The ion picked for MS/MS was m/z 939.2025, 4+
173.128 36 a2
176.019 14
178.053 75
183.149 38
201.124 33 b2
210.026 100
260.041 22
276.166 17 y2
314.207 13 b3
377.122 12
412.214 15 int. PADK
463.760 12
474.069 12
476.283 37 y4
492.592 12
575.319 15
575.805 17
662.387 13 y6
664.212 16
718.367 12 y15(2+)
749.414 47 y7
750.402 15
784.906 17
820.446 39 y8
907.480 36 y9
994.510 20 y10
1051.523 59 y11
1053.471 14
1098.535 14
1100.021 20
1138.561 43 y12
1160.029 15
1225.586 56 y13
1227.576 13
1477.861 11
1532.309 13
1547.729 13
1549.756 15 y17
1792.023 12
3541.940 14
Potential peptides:
1. TVLC(+57.02)GTC(+57.02)GQPADKASASGSGAQVGGPISSGSSASSVTVTR at M+1 0.90
Modified residues: carbamidomethylation on C4 and carbamidomethylation on C7; Theoretical neutral mass: 3751.7741 Da; Protein's organism: Homo sapiens

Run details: Source species: Homo sapiens. UPS1 standard protein mixture spiked at 100, 300 or 600 fmol; shotgun LC-MS/MS on a Q Exactive. Recorded for this sample: material: UPS1 protein standard spike-in; dose: 300 fmol UPS1; method: Q Exactive shotgun LC-MS/MS. The proteins were cleaved with trypsin. The experiment used HCD for fragmentation.